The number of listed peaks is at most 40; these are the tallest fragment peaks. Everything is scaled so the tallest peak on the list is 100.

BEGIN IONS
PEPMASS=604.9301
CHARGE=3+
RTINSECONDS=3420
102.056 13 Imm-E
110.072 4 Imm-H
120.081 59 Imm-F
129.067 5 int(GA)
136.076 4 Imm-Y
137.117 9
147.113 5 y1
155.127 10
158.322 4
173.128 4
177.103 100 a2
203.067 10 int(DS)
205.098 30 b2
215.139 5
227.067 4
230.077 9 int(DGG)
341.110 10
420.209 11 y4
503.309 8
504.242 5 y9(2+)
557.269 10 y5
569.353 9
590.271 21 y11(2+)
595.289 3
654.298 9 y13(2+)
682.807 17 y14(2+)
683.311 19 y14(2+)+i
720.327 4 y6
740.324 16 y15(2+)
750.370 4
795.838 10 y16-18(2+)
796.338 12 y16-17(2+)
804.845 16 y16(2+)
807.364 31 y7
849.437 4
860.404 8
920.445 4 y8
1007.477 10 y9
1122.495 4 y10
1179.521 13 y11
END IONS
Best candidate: GFEDGGAGDSLSYHSGQ(deam)K - 0.99
Mods: deamidation on Q17
Molecular formula: C76H109N21O31
Theoretical neutral mass: 1811.7598 Da
Precursor mass error: +4.8 ppm
Backbone bonds with an ion: 13 of 17
Source protein: Microfibril-associated glycoprotein 4 (MFAP4, P55083)
Taxon: Homo sapiens
Observed mass: 1811.768 Da
Order taken from the database: G1-F2, G6-A7, S15-Q17

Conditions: Sample organism: Homo sapiens. Fragmentation mode: HCD.